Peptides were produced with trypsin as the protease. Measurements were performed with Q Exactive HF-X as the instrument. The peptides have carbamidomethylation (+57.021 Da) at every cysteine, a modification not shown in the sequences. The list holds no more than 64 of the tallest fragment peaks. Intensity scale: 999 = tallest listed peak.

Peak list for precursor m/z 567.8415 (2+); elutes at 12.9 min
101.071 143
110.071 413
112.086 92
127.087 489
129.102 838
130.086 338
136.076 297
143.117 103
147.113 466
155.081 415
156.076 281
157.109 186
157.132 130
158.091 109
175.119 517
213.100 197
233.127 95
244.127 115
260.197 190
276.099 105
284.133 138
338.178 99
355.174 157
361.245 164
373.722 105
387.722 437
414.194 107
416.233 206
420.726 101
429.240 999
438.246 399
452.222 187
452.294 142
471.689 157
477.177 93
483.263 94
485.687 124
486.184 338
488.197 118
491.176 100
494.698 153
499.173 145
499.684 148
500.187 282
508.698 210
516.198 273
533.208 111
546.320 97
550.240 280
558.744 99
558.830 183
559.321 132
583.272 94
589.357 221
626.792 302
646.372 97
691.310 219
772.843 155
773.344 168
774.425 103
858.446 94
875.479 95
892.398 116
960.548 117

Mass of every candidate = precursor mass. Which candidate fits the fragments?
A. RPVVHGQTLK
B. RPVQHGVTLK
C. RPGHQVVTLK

Option A: RPVVHGQTLK. The b and y ions that match come to 11 for A, 7 for B and 7 for C.

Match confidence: very high, 99%
Fragment assignments:
* 101.071 = immonium Q
* 110.071 = immonium H
* 112.086 = immonium R-NH3
* 129.102 = y1-H2O+
* 130.086 = y1-NH3+
* 147.113 = y1+
* 260.197 = y2+
* 361.245 = y3+
* 387.722 = b7++
* 429.240 = b8-H2O++
* 438.246 = b8++
* 452.294 = b4+
* 546.320 = y5+
* 558.830 = precursor-H2O++
* 559.321 = precursor-NH3++
* 589.357 = b5+
* 646.372 = b6+
* 774.425 = b7+
* 858.446 = b8-NH3+
* 875.479 = b8+
* 960.548 = y9-H2O+